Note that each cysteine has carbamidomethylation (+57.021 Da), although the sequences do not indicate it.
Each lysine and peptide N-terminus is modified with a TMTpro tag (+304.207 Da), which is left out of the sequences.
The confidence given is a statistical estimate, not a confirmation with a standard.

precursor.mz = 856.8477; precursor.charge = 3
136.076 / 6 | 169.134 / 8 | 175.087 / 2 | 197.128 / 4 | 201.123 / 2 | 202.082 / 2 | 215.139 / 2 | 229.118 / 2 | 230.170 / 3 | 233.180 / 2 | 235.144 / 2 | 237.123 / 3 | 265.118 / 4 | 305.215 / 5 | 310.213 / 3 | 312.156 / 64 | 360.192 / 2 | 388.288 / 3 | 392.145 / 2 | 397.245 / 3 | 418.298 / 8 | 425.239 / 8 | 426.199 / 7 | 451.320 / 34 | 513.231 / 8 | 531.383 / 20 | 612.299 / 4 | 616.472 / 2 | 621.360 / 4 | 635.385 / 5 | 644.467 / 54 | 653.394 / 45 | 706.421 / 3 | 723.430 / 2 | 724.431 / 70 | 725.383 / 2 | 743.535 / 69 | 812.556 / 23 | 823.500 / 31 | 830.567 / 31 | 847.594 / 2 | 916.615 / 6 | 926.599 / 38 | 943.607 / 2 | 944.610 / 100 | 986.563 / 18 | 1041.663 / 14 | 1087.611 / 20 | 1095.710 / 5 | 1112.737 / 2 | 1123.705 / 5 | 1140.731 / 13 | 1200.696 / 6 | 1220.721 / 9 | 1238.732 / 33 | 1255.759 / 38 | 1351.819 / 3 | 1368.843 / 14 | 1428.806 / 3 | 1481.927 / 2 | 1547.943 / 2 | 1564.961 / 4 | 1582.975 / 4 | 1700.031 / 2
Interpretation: LLIVSNPVDILTYVAW(ox)K
Confidence in the match: favoured
Runners-up: IIIVSNPVDILTYVAW(ox)K - outside chance
Precursor neutral mass: 2567.521 Da
Fragment assignments (best match): 136.076 is Y immonium, 169.134 is int PV-28, 197.128 is int PV, 201.123 is int DI-28, 202.082 is int SN, 215.139 is int LT, 229.118 is int DI, 237.123 is int TY-28, 265.118 is int TY, 305.215 is cleaved tag, 312.156 is int PVD, 418.298 is b1, 425.239 is int PVDI, 426.199 is int NPVD, 451.320 is y1, 531.383 is b2, 616.472 is a3, 635.385 is y2-18, 644.467 is b3, 653.394 is y2, 706.421 is y3-18, 724.431 is y3, 743.535 is b4, 812.556 is b5-18, 823.500 is y4, 830.567 is b5, 916.615 is a6, 926.599 is b6-18, 944.610 is b6, 986.563 is y5, 1041.663 is b7, 1087.611 is y6, 1112.737 is a8, 1123.705 is b8-17, 1140.731 is b8, 1200.696 is y7, 1238.732 is b9-17, 1255.759 is b9, 1351.819 is b10-17, 1368.843 is b10, 1428.806 is y9, 1481.927 is b11, 1564.961 is b12-18, 1582.975 is b12

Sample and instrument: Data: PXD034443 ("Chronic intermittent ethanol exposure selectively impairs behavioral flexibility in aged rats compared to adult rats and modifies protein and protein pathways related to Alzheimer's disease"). The biological source of the sample is Rattus norvegicus. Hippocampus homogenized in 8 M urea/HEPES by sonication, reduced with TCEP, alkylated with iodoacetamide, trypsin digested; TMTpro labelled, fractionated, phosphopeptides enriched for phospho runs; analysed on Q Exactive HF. The sample: material: hippocampus; time: aged (70 weeks old at start); tmt mix: ethanol gavage and water gavage rats; fraction: 7. Protein digestion was performed with trypsin. Instrument of acquisition: Q Exactive HF.